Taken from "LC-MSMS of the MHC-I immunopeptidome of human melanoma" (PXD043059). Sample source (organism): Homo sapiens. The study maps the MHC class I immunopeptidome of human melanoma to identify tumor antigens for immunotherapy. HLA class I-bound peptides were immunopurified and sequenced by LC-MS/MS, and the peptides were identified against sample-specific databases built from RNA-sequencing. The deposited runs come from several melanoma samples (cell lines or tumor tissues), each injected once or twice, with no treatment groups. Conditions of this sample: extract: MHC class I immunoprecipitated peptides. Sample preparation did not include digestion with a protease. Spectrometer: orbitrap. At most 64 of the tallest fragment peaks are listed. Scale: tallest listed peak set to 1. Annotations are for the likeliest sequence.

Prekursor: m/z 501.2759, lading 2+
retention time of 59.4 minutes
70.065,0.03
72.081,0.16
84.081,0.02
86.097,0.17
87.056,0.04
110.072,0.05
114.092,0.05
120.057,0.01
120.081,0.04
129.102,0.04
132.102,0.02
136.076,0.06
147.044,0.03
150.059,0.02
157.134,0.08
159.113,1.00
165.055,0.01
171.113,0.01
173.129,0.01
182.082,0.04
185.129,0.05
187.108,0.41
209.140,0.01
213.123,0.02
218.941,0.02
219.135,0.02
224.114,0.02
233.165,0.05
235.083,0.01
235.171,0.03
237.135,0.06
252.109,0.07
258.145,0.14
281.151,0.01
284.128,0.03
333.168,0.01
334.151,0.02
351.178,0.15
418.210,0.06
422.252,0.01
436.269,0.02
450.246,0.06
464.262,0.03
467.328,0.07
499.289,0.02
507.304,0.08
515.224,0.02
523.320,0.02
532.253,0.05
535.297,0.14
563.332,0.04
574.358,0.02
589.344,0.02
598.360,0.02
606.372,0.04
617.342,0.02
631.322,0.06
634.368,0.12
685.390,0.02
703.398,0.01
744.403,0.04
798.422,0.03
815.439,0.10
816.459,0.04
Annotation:
y1 +Y	182.082
y2 +V	281.151
y3 +H	418.210
y4 +N	532.253
y5 +V	631.322
y6 +L	744.403
y7 +A	815.439
b2 +SV	187.108
b3 +A	258.145
y4-NH3	515.224
y7-NH3	798.422
a2	159.113
AL-CO internal	157.134
VA internal	171.113
AL internal	185.129
HV-CO internal	209.140
NH-CO internal	224.114
HV internal	237.135
NH internal	252.109
VNH internal	351.178
VNHV internal	450.246
LVNH internal	464.262
Imm-V	72.081
Imm-L/I	86.097
Imm-N	87.056
Imm-H	110.072
Imm-Y	136.076
Match: SVALVNHVY, 99%
Chemical formula: C46H72N12O13
Theoretical neutral mass: 1000.5342 Da
Precursor mass error: +3.1 ppm
Share of listed intensity explained: 71%
Source protein: Kelch-like protein 8 (KLHL8, Q9P2G9)
Protein positions: 455-463
Organism: Homo sapiens
Observed mass: 1000.537 Da